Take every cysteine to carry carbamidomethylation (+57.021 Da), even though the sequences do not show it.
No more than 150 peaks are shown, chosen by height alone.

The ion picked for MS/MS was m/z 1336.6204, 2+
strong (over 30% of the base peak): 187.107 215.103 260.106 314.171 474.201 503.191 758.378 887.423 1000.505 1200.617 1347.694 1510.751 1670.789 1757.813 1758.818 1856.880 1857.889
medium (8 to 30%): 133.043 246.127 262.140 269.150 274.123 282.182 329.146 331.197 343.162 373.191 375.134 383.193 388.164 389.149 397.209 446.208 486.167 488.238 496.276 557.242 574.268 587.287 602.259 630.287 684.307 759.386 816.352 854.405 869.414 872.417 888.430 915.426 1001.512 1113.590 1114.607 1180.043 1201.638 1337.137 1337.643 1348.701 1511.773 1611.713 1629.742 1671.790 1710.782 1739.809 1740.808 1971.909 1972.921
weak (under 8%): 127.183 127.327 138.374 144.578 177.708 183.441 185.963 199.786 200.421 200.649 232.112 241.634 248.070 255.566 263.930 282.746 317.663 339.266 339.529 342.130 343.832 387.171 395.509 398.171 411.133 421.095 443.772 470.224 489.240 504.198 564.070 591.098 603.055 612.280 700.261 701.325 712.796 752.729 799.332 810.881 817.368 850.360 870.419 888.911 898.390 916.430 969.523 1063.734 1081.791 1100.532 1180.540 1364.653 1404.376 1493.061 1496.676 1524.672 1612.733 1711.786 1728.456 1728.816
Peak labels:
133.043: imm. C(cam)
187.107: a2
215.103: b2
232.112: internal VC-CO
246.127: internal CL-CO
248.070: internal SC
260.106: internal VC
262.140: y2
274.123: internal CL
314.171: b3
329.146: internal NDV
342.130: internal PED
343.162: internal LND
373.191: internal VCL
388.164: internal CLN
398.171: internal YFS
411.133: internal SCY
446.208: a4
470.224: y4-H2O
474.201: b4
488.238: y4
489.240: y4 M+1
503.191: internal CLND
504.198: internal CLND M+1
587.287: b5
684.307: b6-NH3
701.325: b6
758.378: y7
759.386: y7 M+1
799.332: b7-NH3
816.352: b7
869.414: y8-H2O
870.419: y8-H2O M+1
887.423: y8
888.430: y8 M+1
898.390: b8-NH3
915.426: b8
916.430: b8 M+1
1000.505: y9
1001.512: y9 M+1
1113.590: y10
1180.043: y20^2
1180.540: y20^2 M+1
1200.617: y11
1347.694: y12
1348.701: y12 M+1
1510.751: y13
1670.789: y14
1671.790: y14 M+1
1739.809: y15-H2O
1740.808: y15-NH3
1757.813: y15
1758.818: y15 M+1
1856.880: y16
1857.889: y16 M+1
1971.909: b17
1972.921: b17 M+1
Potential peptides:
- DVVCLNDVSCYFSLLEGGRPEDK, probability 0.99
Monoisotopic mass: 2671.2258 Da; Share of listed intensity explained: 72%; Bond coverage: 18 of 22; Source protein: Diacylglycerol kinase alpha (DGKA, P23743); Protein positions: 92-114; Taxon: Homo sapiens; Precursor neutral mass: 2671.226 Da

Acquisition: The sample was prepared from Homo sapiens. The peptides result from digestion with trypsin. The method of fragmentation was HCD.